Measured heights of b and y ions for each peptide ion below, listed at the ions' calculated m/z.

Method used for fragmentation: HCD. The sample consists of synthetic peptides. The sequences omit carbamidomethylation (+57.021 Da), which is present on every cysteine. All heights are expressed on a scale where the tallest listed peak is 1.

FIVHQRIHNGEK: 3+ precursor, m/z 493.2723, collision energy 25
- 147.113 -- 0.06 = y1
- 261.160 -- 0.17 = b2
- 360.228 -- 0.02 = b3
- 391.227 -- 0.01 = b6^2
- 427.236 -- 0.01 = y7^2
- 447.220 -- 0.03 = y4
- 491.265 -- 0.10 = y8^2
- 497.287 -- 0.01 = b4
- 559.794 -- 0.31 = y9^2
- 573.320 -- 0.01 = b9^2
- 584.279 -- 0.02 = y5
- 601.831 -- 0.03 = b10^2
- 609.329 -- 1.00 = y10^2
- 665.871 -- 0.13 = y11^2
- 666.352 -- 0.16 = b11^2

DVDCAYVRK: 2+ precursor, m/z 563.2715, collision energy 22
- 147.113 -- 0.08 = y1
- 215.103 -- 0.42 = b2
- 303.214 -- 0.17 = y2
- 330.130 -- 0.19 = b3
- 398.710 -- 0.72 = y6^2
- 402.282 -- 0.10 = y3
- 456.224 -- 1.00 = y7^2
- 490.160 -- 0.07 = b4
- 490.219 -- 0.05 = b8^2
- 505.758 -- 0.60 = y8^2
- 561.197 -- 0.09 = b5
- 565.346 -- 0.36 = y4
- 636.383 -- 0.30 = y5
- 724.261 -- 0.07 = b6
- 796.413 -- 0.33 = y6
- 823.329 -- 0.05 = b7
- 911.440 -- 0.77 = y7
- 979.430 -- 0.11 = b8

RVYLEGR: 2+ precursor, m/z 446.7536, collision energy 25
- 175.119 -- 0.11 = y1
- 232.140 -- 0.87 = y2
- 256.177 -- 0.02 = b2
- 474.267 -- 0.02 = y4
- 532.324 -- 0.11 = b4
- 637.330 -- 0.13 = y5
- 661.367 -- 1.00 = b5
- 718.388 -- 0.11 = b6
- 736.399 -- 0.25 = y6

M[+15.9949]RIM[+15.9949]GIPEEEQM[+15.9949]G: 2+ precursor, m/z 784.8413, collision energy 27
- 223.075 -- 0.27 = y2
- 304.144 -- 0.02 = b2
- 351.133 -- 0.11 = y3
- 417.228 -- 0.02 = b3
- 480.176 -- 0.03 = y4
- 545.257 -- 0.02 = b9^2
- 564.263 -- 0.05 = b4
- 609.218 -- 0.02 = y5
- 609.778 -- 0.03 = b10^2
- 621.285 -- 0.02 = b5
- 673.808 -- 0.05 = b11^2
- 734.369 -- 1.00 = b6
- 747.325 -- 0.10 = b12^2
- 835.314 -- 0.54 = y7
- 960.464 -- 0.08 = b8
- 1089.507 -- 0.10 = b9
- 1218.549 -- 0.14 = b10
- 1346.608 -- 0.10 = b11

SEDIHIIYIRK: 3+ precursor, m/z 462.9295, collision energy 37
- 147.113 -- 0.04 = y1
- 217.082 -- 0.20 = b2
- 303.214 -- 0.07 = y2
- 332.109 -- 0.08 = b3
- 348.172 -- 0.14 = b6^2
- 416.298 -- 0.12 = y3
- 471.798 -- 0.32 = y7^2
- 528.340 -- 0.03 = y8^2
- 579.361 -- 0.51 = y4
- 582.252 -- 0.09 = b5
- 585.853 -- 0.05 = y9^2
- 650.375 -- 0.01 = y10^2
- 692.445 -- 1.00 = y5
- 695.336 -- 0.03 = b6
- 805.529 -- 0.76 = y6
- 942.588 -- 0.14 = y7

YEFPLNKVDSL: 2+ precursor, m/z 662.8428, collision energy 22
- 132.102 -- 0.04 = y1
- 219.134 -- 0.16 = y2
- 293.113 -- 1.00 = b2
- 334.161 -- 0.06 = y3
- 440.182 -- 0.39 = b3
- 443.256 -- 0.17 = y8^2
- 516.790 -- 0.86 = y9^2
- 537.234 -- 0.02 = b4
- 553.779 -- 0.06 = b9^2
- 561.324 -- 0.04 = y5
- 581.311 -- 0.02 = y10^2
- 597.295 -- 0.11 = b10^2
- 650.318 -- 0.02 = b5
- 675.367 -- 0.06 = y6
- 764.361 -- 0.02 = b6
- 788.451 -- 0.05 = y7
- 885.504 -- 0.88 = y8
- 892.456 -- 0.02 = b7
- 991.525 -- 0.08 = b8
- 1032.572 -- 0.32 = y9
- 1106.552 -- 0.13 = b9
- 1161.615 -- 0.02 = y10
- 1193.584 -- 0.03 = b10

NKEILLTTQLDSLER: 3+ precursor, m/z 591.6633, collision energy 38
- 175.119 -- 0.37 = y1
- 243.145 -- 0.15 = b2
- 299.682 -- 0.01 = b5^2
- 304.162 -- 0.12 = y2
- 356.224 -- 0.17 = b6^2
- 372.188 -- 0.15 = b3
- 406.747 -- 0.02 = b7^2
- 417.246 -- 0.10 = y3
- 457.271 -- 0.05 = b8^2
- 485.272 -- 0.31 = b4
- 504.278 -- 0.91 = y4
- 598.356 -- 0.47 = b5
- 619.305 -- 1.00 = y5
- 711.440 -- 0.20 = b6
- 732.389 -- 0.80 = y6
- 812.488 -- 0.06 = b7
- 860.447 -- 0.34 = y7
- 913.535 -- 0.01 = b8
- 961.495 -- 0.24 = y8
- 1041.594 -- 0.02 = b9
- 1062.543 -- 0.11 = y9
- 1175.627 -- 0.01 = y10

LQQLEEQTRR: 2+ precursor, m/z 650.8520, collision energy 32
- 175.119 -- 0.73 = y1
- 242.150 -- 1.00 = b2
- 345.188 -- 0.16 = y5^2
- 370.208 -- 0.48 = b3
- 466.251 -- 0.07 = y7^2
- 483.293 -- 0.06 = b4
- 530.281 -- 0.41 = y8^2
- 560.326 -- 0.19 = y4
- 594.310 -- 0.41 = y9^2
- 612.335 -- 0.05 = b5
- 689.369 -- 0.36 = y5
- 818.411 -- 0.15 = y6
- 931.496 -- 0.17 = y7
- 1059.554 -- 0.23 = y8
- 1126.585 -- 0.39 = b9

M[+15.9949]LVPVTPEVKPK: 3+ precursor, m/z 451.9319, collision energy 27
- 244.166 -- 0.09 = y2
- 261.127 -- 0.29 = b2
- 349.216 -- 1.00 = y6^2
- 360.195 -- 0.67 = b3
- 372.261 -- 0.05 = y3
- 399.740 -- 0.11 = y7^2
- 457.248 -- 0.09 = b4
- 471.329 -- 0.12 = y4
- 497.800 -- 0.27 = y9^2
- 547.334 -- 0.07 = y10^2
- 556.316 -- 0.19 = b5
- 600.372 -- 0.09 = y5
- 657.364 -- 0.03 = b6
- 697.424 -- 0.51 = y6
- 798.472 -- 0.08 = y7
- 897.540 -- 0.02 = y8

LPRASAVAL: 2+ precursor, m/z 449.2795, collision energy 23
- 132.102 -- 0.51 = y1
- 203.139 -- 0.78 = y2
- 298.679 -- 0.02 = b6^2
- 302.207 -- 0.02 = y3
- 348.214 -- 0.12 = b7^2
- 383.732 -- 0.17 = b8^2
- 392.737 -- 0.01 = y8^2
- 525.314 -- 0.01 = b5
- 596.352 -- 0.19 = b6
- 695.420 -- 1.00 = b7
- 766.457 -- 0.64 = b8
- 784.468 -- 0.03 = y8